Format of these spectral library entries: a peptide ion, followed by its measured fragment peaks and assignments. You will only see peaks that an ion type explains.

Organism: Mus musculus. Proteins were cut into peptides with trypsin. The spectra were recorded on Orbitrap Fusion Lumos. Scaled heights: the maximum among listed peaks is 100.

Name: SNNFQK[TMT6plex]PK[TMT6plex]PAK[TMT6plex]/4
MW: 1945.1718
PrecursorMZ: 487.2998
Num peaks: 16
101.071 2 immonium Q
120.081 20 immonium F
230.170 15 tag ion
272.686 4 y3 2+
376.276 8 y1
427.323 2 int. K[TMT6plex]P-CO
447.313 4 y2
451.315 9 y4 2+
455.318 8 int. K[TMT6plex]P
468.278 1 b8 3+
483.044 4 precursor-NH3 4+
483.294 1 precursor-NH3 4+ iso1
499.842 100 y5 2+
523.285 1 b7 2+
544.365 32 y3
948.510 2 b6
How sure: very high, 98%

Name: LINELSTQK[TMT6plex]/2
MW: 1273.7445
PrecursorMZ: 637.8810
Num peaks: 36
199.181 28 a2
215.139 1 int. EL-CO
216.098 8 int. NE-CO
226.082 9 int. NE-H2O
227.176 13 b2
228.134 5 int. IN
230.170 15 tag ion
243.134 1 int. EL
244.093 26 int. NE
339.167 6 int. INE-H2O
341.219 14 b3
357.177 24 int. INE
376.276 32 y1
442.267 5 a4
444.210 2 int. NELS
452.251 1 b4-H2O
453.235 5 b4-NH3
470.262 14 b4
486.325 2 y2-H2O
487.308 5 y2-NH3
504.335 27 y2
555.351 2 a5
583.346 1 b5
587.372 2 y3-H2O
605.383 36 y3
674.404 5 y4-H2O
675.389 3 y4-NH3
692.415 100 y4
787.488 3 y5-H2O
788.473 2 y5-NH3
805.499 37 y5
916.531 4 y6-H2O
934.541 13 y6
1030.574 2 y7-H2O
1031.559 3 y7-NH3
1048.584 23 y7
How sure: very high, 99%

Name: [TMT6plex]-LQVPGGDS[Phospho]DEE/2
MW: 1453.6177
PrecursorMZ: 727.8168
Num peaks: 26
102.055 4 immonium E
148.060 5 y1
155.081 3 int. PG
212.103 4 int. PGG
217.082 2 int. DE-CO
227.066 2 int. DE-H2O
230.170 15 tag ion
245.077 2 int. DE
259.092 9 y2-H2O
315.259 5 a1
327.130 10 int. PGGD
343.254 18 b1
443.318 7 a2
461.151 2 y4-H3PO4
471.313 88 b2
542.386 35 a3
570.381 100 b3
609.155 2 int. PGGDS[Phospho]D
690.221 2 y7-H3PO4
724.455 16 b5
753.481 2 a6
781.477 13 b6
787.274 21 y8-H3PO4
885.249 3 y8
896.504 4 b7
1080.552 8 b9-H3PO4
How sure: very high, 99%

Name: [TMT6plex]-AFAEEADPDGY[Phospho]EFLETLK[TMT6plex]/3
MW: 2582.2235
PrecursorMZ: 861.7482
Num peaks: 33
102.055 4 immonium E
120.081 25 immonium F
136.076 3 immonium Y
213.087 7 int. DP
216.042 7 immonium Y(ph)
230.170 29 tag ion
243.134 3 int. LE
270.108 10 int. PDG
273.063 3 int. GY[Phospho]-CO
277.118 3 int. EF
301.058 3 int. GY[Phospho]
301.207 6 b1
376.276 65 y1
430.101 7 int. GY[Phospho]E
448.276 9 b2
489.360 23 y2
513.138 19 int. PDGY[Phospho]
519.313 8 b3
590.407 30 y3
642.180 15 int. PDGY[Phospho]E
648.356 13 b4
701.439 8 y4-H2O
719.450 32 y4
749.404 3 a5
777.398 17 b5
832.534 20 y5
848.435 17 b6
945.450 9 b7-H2O
963.461 100 b7
979.602 8 y6
1108.643 5 y7
1175.540 9 b9
1232.565 6 b10
How sure: very high, 99%